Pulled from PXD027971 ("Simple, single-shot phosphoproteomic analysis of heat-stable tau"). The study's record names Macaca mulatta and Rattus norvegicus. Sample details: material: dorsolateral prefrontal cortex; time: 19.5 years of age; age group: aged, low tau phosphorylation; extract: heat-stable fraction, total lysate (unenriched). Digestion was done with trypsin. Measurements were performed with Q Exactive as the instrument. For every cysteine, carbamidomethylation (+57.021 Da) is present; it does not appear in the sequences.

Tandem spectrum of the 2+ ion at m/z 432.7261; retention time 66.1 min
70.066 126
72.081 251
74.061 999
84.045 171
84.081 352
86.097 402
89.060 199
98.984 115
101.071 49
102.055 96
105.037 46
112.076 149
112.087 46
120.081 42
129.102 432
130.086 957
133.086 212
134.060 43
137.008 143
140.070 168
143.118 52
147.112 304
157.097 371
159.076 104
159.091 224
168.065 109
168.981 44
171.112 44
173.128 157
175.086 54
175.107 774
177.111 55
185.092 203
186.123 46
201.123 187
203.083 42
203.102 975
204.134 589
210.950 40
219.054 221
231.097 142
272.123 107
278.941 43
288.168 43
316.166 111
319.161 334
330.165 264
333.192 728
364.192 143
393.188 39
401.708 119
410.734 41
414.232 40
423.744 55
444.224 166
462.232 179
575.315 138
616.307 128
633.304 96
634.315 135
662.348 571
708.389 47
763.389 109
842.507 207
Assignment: TTSLEWK [firm]
Molecular formula: C39H61N9O13 | Theoretical neutral mass: 863.4389 Da | Matched intensity: 63% | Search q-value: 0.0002 | Residues whose order the peaks leave open: none
Peak assignments: 74.06 a1, 203.10 b2, 130.09 y1-NH3, 175.11 a2, 333.19 y2, 662.35 y5, 129.10 y1-H2O, 86.10 immonium L/I, 84.08 immonium K-NH3, 147.11 y1, 330.17 int. SLE, 159.09 immonium W, 185.09 b2-H2O, 201.12 int. SL, 462.23 y3, 84.05 immonium E-H2O, 444.22 y3-H2O, 173.13 int. SL-CO, 575.32 y4, 316.17 y2-NH3, 763.39 y6, 272.12 b3-H2O, 102.06 immonium E